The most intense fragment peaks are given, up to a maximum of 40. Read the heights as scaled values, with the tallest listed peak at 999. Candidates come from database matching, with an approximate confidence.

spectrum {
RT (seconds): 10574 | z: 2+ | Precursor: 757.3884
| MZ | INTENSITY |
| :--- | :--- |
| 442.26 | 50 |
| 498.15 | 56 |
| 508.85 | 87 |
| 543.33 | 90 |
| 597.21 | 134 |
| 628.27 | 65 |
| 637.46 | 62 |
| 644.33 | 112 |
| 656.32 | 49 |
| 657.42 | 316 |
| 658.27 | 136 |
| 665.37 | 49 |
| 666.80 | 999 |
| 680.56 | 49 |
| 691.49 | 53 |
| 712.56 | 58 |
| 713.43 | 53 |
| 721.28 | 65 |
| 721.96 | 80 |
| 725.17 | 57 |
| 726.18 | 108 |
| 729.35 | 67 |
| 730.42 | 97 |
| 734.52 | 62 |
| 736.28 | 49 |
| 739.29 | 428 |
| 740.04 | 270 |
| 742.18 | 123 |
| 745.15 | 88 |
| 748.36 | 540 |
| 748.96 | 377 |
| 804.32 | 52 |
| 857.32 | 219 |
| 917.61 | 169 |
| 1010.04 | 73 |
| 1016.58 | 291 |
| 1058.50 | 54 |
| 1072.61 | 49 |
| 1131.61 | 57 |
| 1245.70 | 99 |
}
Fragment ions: 498.15 is y4, 597.21 is y5, 857.32 is y7, 442.26 is b2, 657.42 is b4, 917.61 is b6, 1016.58 is b7, 1131.61 is b8, 1245.70 is b9, 748.36 is parent-18^2, 658.27 is b4 M+1
Rank 1: (+229.16)-LVNTPYVDNSY [99%]
Chemical formula: C66[13C]4H105N14[15N]O22; Calculated mass: 1512.7663 Da; Backbone bonds with an ion: 6 of 10; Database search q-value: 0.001; Peptide ends: one end was not made by the enzyme; Stretches of unproven order: L1-V2, N3-T4, P5-Y6, S10-Y11

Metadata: Material from Rattus norvegicus was analysed. Sample details: strain: Han Wistar (RjHan:WI); time: 12 weeks on diet; diet: CDAA and CSAA animals mixed in one TMT plex. The digestion used trypsin. Acquired on Orbitrap Fusion Lumos with CID. Fragment masses are of low resolution, good to about 0.5 m/z.